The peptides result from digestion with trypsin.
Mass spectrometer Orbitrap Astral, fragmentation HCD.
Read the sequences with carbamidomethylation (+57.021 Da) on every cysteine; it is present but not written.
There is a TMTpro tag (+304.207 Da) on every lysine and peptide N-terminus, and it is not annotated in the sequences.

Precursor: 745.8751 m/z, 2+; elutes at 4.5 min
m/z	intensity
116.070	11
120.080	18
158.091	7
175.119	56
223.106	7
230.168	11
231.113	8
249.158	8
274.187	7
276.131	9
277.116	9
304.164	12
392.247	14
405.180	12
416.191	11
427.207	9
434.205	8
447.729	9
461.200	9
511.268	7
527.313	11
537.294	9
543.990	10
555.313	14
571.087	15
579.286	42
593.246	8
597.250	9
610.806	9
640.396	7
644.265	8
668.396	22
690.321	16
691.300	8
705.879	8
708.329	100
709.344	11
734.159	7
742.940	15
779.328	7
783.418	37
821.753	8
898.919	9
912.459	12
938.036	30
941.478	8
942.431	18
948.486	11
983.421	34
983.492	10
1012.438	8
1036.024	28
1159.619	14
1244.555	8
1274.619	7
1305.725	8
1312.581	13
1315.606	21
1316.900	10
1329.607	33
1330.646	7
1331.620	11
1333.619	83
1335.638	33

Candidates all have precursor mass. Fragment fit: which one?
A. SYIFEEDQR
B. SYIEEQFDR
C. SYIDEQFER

Choose C, SYIDEQFER.

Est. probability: 99%
Peaks accounted for: imm. F 120.080, y1-17 158.091, y1 175.119, y2 304.164, b1 392.247, y3-17 434.205, a2 527.313, b2-18 537.294, b2 555.313, y4 579.286, a3 640.396, b3 668.396, y5-18 690.321, y5-17 691.300, y5 708.329, b4 783.418, b5 912.459